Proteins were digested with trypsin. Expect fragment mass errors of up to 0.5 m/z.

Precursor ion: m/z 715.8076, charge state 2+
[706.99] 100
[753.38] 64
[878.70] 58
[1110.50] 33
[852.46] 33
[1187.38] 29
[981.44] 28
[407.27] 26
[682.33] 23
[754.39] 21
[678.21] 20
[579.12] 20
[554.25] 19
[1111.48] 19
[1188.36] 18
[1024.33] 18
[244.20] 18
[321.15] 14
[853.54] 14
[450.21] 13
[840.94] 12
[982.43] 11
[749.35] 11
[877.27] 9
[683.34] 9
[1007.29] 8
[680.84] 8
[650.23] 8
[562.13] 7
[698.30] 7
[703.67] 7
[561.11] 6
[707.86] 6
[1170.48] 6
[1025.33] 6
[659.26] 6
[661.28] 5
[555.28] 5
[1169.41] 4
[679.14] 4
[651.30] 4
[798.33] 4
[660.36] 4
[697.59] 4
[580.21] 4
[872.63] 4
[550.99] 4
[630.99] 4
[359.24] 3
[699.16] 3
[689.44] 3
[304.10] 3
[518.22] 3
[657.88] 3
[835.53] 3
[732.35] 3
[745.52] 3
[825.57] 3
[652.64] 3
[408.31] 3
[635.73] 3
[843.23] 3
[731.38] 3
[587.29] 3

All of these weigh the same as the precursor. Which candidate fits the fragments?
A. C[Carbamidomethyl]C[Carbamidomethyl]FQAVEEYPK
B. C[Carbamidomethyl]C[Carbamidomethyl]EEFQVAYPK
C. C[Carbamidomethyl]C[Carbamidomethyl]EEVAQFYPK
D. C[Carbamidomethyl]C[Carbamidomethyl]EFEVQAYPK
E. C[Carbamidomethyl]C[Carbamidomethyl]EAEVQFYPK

C: C[Carbamidomethyl]C[Carbamidomethyl]EEVAQFYPK. Matched b and y ions: 9 for A, 12 for B, 17 for C, 12 for D and 15 for E.

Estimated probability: 99%
Peak assignments:
y2	244.20
b2	321.15
y3	407.27
y3 iso1	408.31
b3	450.21
y4	554.25
y4 iso1	555.28
b4-H2O	561.11
b4-NH3	562.13
b4	579.12
b4 iso1	580.21
y10^2	635.73
a5	650.23
b5	678.21
b5 iso1	679.14
y5	682.33
y5 iso1	683.34
p-H2O^2	706.99
b6	749.35
y6	753.38
y6 iso1	754.39
y7	852.46
y7 iso1	853.54
b7	877.27
y8	981.44
y8 iso1	982.43
b8-NH3	1007.29
b8	1024.33
b8 iso1	1025.33
y9	1110.50
y9 iso1	1111.48
b9-H2O	1169.41
b9-NH3	1170.48
b9	1187.38
b9 iso1	1188.36